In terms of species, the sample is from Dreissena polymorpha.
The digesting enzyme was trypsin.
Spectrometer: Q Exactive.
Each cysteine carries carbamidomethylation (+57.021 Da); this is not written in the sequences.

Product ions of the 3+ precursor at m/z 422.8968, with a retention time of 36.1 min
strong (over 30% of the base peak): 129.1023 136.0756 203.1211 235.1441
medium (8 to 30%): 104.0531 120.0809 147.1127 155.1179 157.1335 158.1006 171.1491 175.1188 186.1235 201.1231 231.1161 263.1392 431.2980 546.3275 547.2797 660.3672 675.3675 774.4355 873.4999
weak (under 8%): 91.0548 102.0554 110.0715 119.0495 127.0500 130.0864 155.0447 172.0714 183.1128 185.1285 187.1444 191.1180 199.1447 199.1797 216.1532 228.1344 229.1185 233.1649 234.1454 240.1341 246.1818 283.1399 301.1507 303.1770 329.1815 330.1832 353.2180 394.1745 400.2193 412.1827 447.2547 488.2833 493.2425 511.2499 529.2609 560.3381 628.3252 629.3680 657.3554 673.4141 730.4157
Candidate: YVMVVEDGKVK
P(correct): 0.99
Elemental formula: C57H95N13O17S
Monoisotopic mass: 1265.6690 Da
Precursor mass error: -0.3 ppm
Cleavages seen: 8 of 10
Protein match: Peroxiredoxin-5 (DPMN_086553, A0A9D4KR41)
Ion assignments:
imm(E)	102.0554
imm(M)	104.0531
y1-H2O+	129.1023
y1-NH3+	130.0864
imm(Y)	136.0756
y1+	147.1127
internal VV-CO	171.1491
internal GK	186.1235
internal VV	199.1447
internal VE-CO	201.1231
internal VM-CO	203.1211
y4++	216.1532
internal VE	229.1185
internal VM	231.1161
a2+	235.1441
y2+	246.1818
b2+	263.1392
internal DGK	301.1507
y6-H2O++	329.1815
internal VMV	330.1832
b3+	394.1745
internal DGKV	400.2193
y4+	431.2980
b4+	493.2425
b9++	511.2499
y5+	546.3275
y6-H2O+	657.3554
y6+	675.3675
y7+	774.4355
y8+	873.4999